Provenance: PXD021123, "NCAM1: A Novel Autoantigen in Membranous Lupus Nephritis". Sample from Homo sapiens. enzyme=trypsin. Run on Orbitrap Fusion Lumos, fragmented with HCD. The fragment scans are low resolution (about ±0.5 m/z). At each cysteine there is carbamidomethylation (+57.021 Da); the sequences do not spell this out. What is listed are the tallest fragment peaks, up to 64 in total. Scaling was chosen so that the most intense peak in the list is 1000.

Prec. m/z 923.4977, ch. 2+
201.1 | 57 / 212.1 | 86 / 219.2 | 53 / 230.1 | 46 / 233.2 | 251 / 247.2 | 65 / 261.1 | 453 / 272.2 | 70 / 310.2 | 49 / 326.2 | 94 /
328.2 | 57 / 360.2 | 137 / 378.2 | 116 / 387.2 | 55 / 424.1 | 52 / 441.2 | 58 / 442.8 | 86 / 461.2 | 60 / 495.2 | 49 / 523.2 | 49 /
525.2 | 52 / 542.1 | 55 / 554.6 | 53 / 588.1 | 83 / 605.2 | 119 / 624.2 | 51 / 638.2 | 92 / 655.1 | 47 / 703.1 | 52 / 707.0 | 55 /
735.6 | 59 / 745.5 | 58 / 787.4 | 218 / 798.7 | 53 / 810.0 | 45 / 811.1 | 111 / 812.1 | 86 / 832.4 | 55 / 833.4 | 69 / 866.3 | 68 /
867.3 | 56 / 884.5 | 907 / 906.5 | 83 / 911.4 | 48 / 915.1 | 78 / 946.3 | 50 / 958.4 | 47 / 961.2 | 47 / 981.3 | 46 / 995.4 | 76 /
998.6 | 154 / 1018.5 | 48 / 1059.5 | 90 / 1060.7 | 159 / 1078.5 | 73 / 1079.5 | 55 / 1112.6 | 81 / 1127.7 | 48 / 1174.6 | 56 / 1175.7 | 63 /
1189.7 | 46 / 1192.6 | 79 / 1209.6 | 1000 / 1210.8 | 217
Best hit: unidentified